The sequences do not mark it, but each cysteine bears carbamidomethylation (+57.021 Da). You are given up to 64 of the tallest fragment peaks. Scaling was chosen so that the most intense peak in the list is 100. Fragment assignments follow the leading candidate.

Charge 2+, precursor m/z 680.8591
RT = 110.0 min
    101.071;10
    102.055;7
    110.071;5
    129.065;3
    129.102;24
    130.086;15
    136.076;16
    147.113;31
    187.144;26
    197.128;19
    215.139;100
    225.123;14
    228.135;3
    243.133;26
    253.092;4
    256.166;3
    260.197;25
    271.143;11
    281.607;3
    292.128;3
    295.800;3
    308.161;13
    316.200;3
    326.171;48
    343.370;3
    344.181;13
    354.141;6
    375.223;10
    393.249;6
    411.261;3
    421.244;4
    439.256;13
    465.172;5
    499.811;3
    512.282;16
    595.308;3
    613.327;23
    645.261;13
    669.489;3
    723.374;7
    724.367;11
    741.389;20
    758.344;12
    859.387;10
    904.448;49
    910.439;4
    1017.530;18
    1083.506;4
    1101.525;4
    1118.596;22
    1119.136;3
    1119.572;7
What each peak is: 101.071 Imm-Q, 102.055 a(1), 110.071 Imm-H, 129.102 y(1)-H2O, 130.086 y(1)-NH3, 136.076 Imm-Y, 147.113 y(1), 215.139 a(2), 225.123 b(2)-H2O, 243.133 b(2), 253.092 internal HD, 260.197 y(2), 292.128 internal YQ, 326.171 b(3)-H2O, 344.181 b(3), 354.141 internal THD, 375.223 y(3), 439.256 b(4)-H2O, 512.282 y(4), 613.327 y(5), 723.374 y(6)-H2O, 724.367 y(6)-NH3, 741.389 y(6), 904.448 y(7), 1017.530 y(8), 1083.506 b(9)-H2O, 1101.525 b(9)
Best candidate: ELTLYQTHDIK
Match probability: 0.99
Mods: none
Matched intensity: 73%
Cleavages seen: 9 of 10
Precursor neutral mass: 1359.704 Da
Residues the ladder does not order: E1-L2

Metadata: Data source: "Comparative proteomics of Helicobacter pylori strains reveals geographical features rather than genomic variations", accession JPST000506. The sample: organism: Helicobacter pylori. The enzyme used for digestion was trypsin.